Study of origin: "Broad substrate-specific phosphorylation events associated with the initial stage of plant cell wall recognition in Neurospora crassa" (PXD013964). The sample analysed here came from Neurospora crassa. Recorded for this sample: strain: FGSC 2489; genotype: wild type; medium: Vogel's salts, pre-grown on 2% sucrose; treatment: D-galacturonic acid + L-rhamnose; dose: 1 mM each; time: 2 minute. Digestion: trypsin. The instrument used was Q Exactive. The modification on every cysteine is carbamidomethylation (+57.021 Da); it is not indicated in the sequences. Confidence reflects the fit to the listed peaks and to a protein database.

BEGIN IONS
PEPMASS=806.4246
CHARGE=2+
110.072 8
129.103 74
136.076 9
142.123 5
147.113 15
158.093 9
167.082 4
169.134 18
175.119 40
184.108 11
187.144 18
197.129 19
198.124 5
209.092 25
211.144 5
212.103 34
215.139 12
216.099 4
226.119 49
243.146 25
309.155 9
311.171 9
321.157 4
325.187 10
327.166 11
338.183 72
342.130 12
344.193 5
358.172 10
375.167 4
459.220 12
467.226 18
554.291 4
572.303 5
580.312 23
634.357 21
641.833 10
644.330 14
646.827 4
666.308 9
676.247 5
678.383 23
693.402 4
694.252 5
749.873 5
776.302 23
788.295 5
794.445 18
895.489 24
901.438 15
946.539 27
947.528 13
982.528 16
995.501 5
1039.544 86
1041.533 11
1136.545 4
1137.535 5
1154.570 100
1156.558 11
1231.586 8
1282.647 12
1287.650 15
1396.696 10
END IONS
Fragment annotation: y1 +R 175.119; y2 +Y 338.183; y3 +E 467.226; y4 +I 580.312; y5 +I 693.402; y6 +T 794.445; y7 +T 895.489; y8 +S 982.528; y9 +G 1039.544; y10 +D 1154.570; y11 +K 1282.647; y11++ 641.833; y12 +N 1396.696; b2 +IT 215.139; b5 +NKD 572.303; y1-NH3 158.093; y2-NH3 321.157; y10-H2O 1136.545; y10-NH3 1137.535; b2-H2O 197.129; b3-H2O 311.171; b5-H2O 554.291; b9-NH3 901.438; a2 187.144; int(TN) 216.099; int(NK) 243.146; int(TNK) 344.193; int(NKD) 358.172; int(TNKD) 459.220; immonium Y 136.076
Candidate sequences: {"ITNKDGSTTIIEYR via the M+1 peak": 0.90}
Modifications: none
Formula: C69H115N19O25
Theoretical neutral mass: 1609.8312 Da
Explained intensity: 55%
Measured neutral mass: 1610.835 Da (M+1 peak)
Order not fixed by the main ion series: I1-T2